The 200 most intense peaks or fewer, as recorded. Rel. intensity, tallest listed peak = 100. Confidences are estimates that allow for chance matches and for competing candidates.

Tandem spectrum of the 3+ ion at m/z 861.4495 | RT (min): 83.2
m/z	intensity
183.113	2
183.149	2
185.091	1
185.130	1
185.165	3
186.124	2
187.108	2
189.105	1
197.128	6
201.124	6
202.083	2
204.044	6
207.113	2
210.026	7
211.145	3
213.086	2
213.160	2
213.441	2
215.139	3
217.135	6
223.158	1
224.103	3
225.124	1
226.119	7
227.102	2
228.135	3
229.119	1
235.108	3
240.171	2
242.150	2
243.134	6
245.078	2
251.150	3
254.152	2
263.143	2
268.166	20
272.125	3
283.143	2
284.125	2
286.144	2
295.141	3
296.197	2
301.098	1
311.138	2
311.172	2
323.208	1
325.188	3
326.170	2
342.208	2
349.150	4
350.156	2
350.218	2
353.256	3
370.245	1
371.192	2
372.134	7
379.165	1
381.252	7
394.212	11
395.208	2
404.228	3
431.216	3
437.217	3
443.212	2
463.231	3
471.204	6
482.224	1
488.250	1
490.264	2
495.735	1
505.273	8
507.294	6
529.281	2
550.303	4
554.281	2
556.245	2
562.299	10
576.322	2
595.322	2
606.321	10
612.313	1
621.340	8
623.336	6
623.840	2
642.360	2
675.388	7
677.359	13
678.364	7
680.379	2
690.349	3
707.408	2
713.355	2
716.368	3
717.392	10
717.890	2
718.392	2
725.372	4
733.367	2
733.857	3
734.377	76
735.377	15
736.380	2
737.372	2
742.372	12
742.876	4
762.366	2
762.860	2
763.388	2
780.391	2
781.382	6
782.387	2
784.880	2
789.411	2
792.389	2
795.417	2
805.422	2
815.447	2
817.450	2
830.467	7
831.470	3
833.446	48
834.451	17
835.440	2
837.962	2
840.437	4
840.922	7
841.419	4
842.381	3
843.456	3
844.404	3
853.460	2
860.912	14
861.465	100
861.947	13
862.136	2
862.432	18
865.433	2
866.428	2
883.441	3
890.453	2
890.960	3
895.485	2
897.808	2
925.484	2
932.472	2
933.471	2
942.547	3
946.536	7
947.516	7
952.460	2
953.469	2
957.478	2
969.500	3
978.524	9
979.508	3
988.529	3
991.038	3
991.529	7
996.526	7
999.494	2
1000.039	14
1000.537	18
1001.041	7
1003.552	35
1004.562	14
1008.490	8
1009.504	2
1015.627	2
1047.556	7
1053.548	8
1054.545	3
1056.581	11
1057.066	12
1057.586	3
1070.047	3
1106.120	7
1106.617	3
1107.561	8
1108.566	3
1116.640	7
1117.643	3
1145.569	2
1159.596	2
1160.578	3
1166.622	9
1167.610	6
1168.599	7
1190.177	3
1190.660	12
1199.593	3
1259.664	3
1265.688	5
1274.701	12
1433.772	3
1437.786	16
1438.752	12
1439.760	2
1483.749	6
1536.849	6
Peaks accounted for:
183.149	internal-LP-CO
185.165	internal-VL-CO
197.128	internal-TL-H2O
201.124	internal-ID-CO
204.044	b1
211.145	internal-LP
213.160	internal-VL
215.139	internal-TL
228.135	internal-VGA
229.119	internal-ID
268.166	internal-PAV
301.098	b2
326.170	internal-PID
372.134	b3
381.252	internal-PAVL
404.228	y3
463.231	internal-PIDH
471.204	b4
488.250	y4-NH3
505.273	y4
550.303	y11-NH3^2+
562.299	internal-PIDHV
606.321	y5
677.359	y6
678.364	y6 M+1
716.368	y7-H2O
733.857	b13^2+
734.377	y7
735.377	y7 M+1
736.380	y7 M+2
781.382	b14-H2O^2+
815.447	y8-H2O
833.446	y8
834.451	y8 M+1
946.536	y9
991.038	y19-H2O^2+
991.529	y19-NH3^2+
1000.039	y19^2+
1000.537	y19^2+ M+1
1001.041	y19^2+ M+2
1003.552	y10
1004.562	y10 M+1
1047.556	y20-H2O^2+
1056.581	y20^2+
1106.120	y21^2+
1106.617	y21^2+ M+1
1116.640	y11
1117.643	y11 M+1
1145.569	b10
1190.177	y23^2+
1274.701	y13
1437.786	y14
1536.849	y15
Plausible peptides: {"[Carbamyl]-C[Carbamidomethyl]PAVLPIDHVYGTLGIVGATTTQR": "near certain, 99%"}
Modifications: carbamylation on the N-terminus and carbamidomethylation on C1
Calculated monoisotopic mass: 2581.3323 Da
Mass error: -2.2 ppm
Bonds covered: 17 of 23
Species: Homo sapiens
Observed mass: 2581.327 Da
Order taken from the database: P6-H9, G12-T13, T22-R24

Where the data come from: Sample species: Homo sapiens. The fragmentation method was HCD.